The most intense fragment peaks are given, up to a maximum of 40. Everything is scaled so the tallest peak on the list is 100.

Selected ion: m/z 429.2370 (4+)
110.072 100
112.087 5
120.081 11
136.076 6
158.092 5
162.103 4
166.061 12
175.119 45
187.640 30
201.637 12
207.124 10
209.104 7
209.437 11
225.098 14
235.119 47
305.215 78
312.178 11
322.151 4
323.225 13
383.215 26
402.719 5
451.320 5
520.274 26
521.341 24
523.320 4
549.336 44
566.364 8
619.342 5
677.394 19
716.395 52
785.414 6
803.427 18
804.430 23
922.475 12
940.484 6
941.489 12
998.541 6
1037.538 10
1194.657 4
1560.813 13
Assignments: 110.072 Imm-H | 112.087 Imm-R-NH3 | 120.081 Imm-F | 158.092 y1-NH3 | 175.119 y1 | 207.124 PH-CO internal | 209.104 HA internal | 225.098 HS internal | 235.119 PH internal | 305.215 tag ion | 312.178 y2 | 322.151 PHS internal | 383.215 y3 | 520.274 y4 | 521.341 a2 | 549.336 b2 | 619.342 y5 | 677.394 b3 | 716.395 y6 | 785.414 y7-H2O | 803.427 y7 | 922.475 y8-H2O | 940.484 y8 | 998.541 b6 | 1037.538 y9 | 1194.657 b8
Proposed sequence: [TMTpro]-PFQPHSPVHAHR
Probability: 0.99
Mods: a TMTpro tag on the N-terminus | Molecular formula: C72[13C]7H117N23[15N]2O18 | Error: +0.3 ppm | Species: Python bivittatus | Neutral mass: 1712.919 Da | Order taken from the database: P1-F2

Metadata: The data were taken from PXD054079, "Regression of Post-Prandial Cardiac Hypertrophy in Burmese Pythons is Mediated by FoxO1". Material from Python bivittatus was analysed. Recorded for this sample: material: heart ventricle tissue; mixed: pooled feeding timepoints (TMT multiplex). The protein sample was treated with trypsin for digestion. Source instrument: Q Exactive HF-X. Fragments with a clear isotope pattern were recalculated as singly charged ions.